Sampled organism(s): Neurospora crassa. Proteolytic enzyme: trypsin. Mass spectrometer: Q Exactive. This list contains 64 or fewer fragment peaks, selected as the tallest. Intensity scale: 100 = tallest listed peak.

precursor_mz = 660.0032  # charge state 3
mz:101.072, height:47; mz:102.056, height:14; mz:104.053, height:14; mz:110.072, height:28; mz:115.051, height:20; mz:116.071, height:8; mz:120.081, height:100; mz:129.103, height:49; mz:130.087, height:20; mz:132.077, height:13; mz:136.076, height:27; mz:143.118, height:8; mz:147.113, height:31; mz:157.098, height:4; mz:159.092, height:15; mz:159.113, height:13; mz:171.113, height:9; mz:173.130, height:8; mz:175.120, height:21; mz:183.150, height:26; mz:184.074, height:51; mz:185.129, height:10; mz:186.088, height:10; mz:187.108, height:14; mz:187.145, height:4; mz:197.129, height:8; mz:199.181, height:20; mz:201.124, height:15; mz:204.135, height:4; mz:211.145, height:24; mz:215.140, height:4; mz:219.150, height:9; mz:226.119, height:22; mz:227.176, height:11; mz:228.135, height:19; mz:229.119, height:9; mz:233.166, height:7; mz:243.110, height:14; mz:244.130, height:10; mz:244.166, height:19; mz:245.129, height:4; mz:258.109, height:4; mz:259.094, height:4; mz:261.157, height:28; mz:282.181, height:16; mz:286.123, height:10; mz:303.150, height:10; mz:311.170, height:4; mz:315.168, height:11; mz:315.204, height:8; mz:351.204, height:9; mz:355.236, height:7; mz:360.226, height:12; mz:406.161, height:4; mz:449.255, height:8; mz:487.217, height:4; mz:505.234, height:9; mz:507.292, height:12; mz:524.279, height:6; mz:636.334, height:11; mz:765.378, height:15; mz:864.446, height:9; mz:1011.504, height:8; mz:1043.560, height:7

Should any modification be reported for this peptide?
No, there is none to report.

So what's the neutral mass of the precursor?
1976.988 Da = 3 × (m/z − 1.00728).

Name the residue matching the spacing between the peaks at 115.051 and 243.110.
The residue matching the gap of 128.059 is glutamine (Q), residue mass 128.059.

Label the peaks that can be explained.
y1 147.11
y2 261.16
y3 360.23
y4 507.29
y5 636.33
y6 765.38
y7 864.45
y8 1011.50
b2 115.05
b3 243.11
b6 524.28
y1-H2O 129.10
y1-NH3 130.09
y2-NH3 244.13
int. PLA 282.18
int. SVQ 315.17
int. EEF 406.16
imm Q 101.07
imm E 102.06
imm F 120.08

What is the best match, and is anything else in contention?
GGQPLASVQEFVEEFVNK, high

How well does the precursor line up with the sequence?
The calculated m/z is 660.0021, so the error is +1.7 ppm.